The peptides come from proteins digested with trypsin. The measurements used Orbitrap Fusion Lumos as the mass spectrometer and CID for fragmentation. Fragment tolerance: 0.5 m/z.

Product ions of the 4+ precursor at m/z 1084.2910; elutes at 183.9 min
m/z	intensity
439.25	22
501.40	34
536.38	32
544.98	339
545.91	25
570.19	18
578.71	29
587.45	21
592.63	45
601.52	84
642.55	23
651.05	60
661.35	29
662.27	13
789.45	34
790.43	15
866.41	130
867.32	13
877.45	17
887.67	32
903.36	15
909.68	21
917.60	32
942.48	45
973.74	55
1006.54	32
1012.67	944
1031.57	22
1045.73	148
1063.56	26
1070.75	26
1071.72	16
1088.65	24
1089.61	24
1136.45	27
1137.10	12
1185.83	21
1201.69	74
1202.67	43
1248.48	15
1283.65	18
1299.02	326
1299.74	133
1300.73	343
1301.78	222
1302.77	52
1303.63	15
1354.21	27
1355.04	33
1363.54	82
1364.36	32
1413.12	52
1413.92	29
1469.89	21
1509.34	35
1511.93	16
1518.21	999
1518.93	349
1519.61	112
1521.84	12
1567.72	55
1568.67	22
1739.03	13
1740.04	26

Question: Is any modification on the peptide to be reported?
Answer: Reportable modification: yes; a TMT 6/10/11-plex tag on the N-terminus, carbamidomethylation on C4, carbamidomethylation on C28 and a TMT 6/10/11-plex tag on K34.

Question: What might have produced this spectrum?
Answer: [+229.1629]-ASIC[+57.0215]QQNGLVPIVEPEVLPDGDHDLEHC[+57.0215]QYVSEK[+229.1629] - 0.99

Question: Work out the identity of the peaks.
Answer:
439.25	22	n/a
501.40	34	b3
536.38	32	n/a
544.98	339	b8++
545.91	25	n/a
570.19	18	n/a
578.71	29	n/a
587.45	21	n/a
592.63	45	n/a
601.52	84	b9++
642.55	23	n/a
651.05	60	n/a
661.35	29	b4
662.27	13	b4 13C
789.45	34	b5
790.43	15	b5 13C
866.41	130	y20+++
867.32	13	n/a
877.45	17	n/a
887.67	32	y12++
903.36	15	n/a
909.68	21	n/a
917.60	32	b6
942.48	45	n/a
973.74	55	n/a
1006.54	32	n/a
1012.67	944	n/a
1031.57	22	b7
1045.73	148	n/a
1063.56	26	n/a
1070.75	26	n/a
1071.72	16	n/a
1088.65	24	b8
1089.61	24	n/a
1136.45	27	n/a
1137.10	12	n/a
1185.83	21	y18++
1201.69	74	b9
1202.67	43	b9 13C
1248.48	15	n/a
1283.65	18	n/a
1299.02	326	y20++
1299.74	133	n/a
1300.73	343	b10
1301.78	222	b10 13C
1302.77	52	n/a
1303.63	15	n/a
1354.21	27	y21-H2O++
1355.04	33	n/a
1363.54	82	y21++
1364.36	32	n/a
1413.12	52	n/a
1413.92	29	n/a
1469.89	21	n/a
1509.34	35	n/a
1511.93	16	n/a
1518.21	999	y24++
1518.93	349	n/a
1519.61	112	b26-H2O++
1521.84	12	y10
1567.72	55	n/a
1568.67	22	n/a
1739.03	13	b14
1740.04	26	n/a

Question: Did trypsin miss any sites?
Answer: It has none.

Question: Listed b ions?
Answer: b3, b4, b5, b6, b7, b8, b9, b10 and b14.

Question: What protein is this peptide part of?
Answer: Fructose-bisphosphate aldolase B (Aldob, P00884), residues 175 to 208.